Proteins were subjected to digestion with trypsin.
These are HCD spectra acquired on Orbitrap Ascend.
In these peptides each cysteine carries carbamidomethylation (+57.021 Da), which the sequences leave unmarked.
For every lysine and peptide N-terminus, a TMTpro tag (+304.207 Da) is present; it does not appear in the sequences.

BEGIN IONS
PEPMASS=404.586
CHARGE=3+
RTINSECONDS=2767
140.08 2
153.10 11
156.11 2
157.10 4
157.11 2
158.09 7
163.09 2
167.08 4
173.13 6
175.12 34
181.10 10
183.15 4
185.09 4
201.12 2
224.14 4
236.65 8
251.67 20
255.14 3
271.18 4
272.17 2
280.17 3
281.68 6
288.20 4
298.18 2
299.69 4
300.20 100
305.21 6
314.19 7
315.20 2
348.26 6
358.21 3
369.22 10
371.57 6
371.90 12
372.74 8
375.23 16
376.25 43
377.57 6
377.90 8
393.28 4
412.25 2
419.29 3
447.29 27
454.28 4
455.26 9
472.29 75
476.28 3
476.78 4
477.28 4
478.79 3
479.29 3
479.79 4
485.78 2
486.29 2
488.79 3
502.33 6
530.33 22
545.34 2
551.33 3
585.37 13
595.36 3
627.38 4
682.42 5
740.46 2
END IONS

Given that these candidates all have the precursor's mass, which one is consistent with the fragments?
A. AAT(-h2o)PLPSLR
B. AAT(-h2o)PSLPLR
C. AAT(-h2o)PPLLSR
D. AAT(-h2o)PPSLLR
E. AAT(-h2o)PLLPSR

A

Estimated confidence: fairly confident
Peak labels:
  175.12 y1
  288.20 y2
  375.23 y3
  472.29 y4
  236.65 y4^2
  585.37 y5
  682.42 y6
  376.25 b1
  447.29 b2
  530.33 b3
  627.38 b4
  740.46 b5
  157.11 y1-H2O
  158.09 y1-NH3
  271.18 y2-NH3
  358.21 y3-NH3
  454.28 y4-H2O
  455.26 y4-NH3
  348.26 a1
  419.29 a2
  502.33 a3
  153.10 T(-h2o)P-CO internal
  157.10 PS-CO internal
  163.09 T(-h2o)P-H2O internal
  167.08 PS-H2O internal
  173.13 SL-CO internal
  181.10 T(-h2o)P internal
  185.09 PS internal
  201.12 SL internal
  280.17 LPS-H2O internal
  298.18 LPS internal
  305.21 intact tag